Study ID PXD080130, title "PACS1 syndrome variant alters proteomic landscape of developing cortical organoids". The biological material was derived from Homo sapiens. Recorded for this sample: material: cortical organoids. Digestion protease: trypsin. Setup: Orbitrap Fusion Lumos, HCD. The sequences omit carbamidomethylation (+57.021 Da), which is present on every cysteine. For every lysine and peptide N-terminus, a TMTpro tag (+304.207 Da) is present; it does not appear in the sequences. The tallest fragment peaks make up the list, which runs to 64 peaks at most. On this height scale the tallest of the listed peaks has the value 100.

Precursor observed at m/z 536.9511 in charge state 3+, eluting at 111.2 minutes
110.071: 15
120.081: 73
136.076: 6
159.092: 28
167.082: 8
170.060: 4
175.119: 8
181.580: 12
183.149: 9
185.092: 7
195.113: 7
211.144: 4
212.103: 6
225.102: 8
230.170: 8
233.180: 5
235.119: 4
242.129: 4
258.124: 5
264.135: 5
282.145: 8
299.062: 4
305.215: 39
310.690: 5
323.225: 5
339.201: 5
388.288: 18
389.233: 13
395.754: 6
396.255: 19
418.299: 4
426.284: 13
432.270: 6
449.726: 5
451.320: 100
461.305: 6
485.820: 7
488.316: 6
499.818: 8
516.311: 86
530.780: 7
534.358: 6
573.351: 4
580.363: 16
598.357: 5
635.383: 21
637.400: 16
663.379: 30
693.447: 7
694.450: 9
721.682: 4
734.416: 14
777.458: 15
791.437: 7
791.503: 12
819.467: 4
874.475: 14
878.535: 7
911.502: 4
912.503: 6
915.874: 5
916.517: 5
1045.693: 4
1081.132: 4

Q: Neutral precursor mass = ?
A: The value is 1607.831 Da, the product of (m/z − 1.00728) and 3.

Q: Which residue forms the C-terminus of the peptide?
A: Lysine, written K.

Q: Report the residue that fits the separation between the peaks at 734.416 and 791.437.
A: The spacing of 57.021 matches glycine (G), whose residue mass is 57.021.

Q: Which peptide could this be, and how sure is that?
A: PNFAGT[Phospho]WK
Estimated confidence: confident, 99%

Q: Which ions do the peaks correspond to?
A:
* 451.320 = y1
* 516.311 = b2
* 120.081 = imm. F
* 305.215 = intact tag
* 663.379 = b3
* 159.092 = imm. W
* 635.383 = a3
* 637.400 = y2
* 777.458 = y4-H3PO4
* 874.475 = b6-H3PO4
* 734.416 = b4
* 389.233 = y4-H3PO4++
* 791.437 = b5
* 488.316 = a2
* 310.690 = y2-NH3++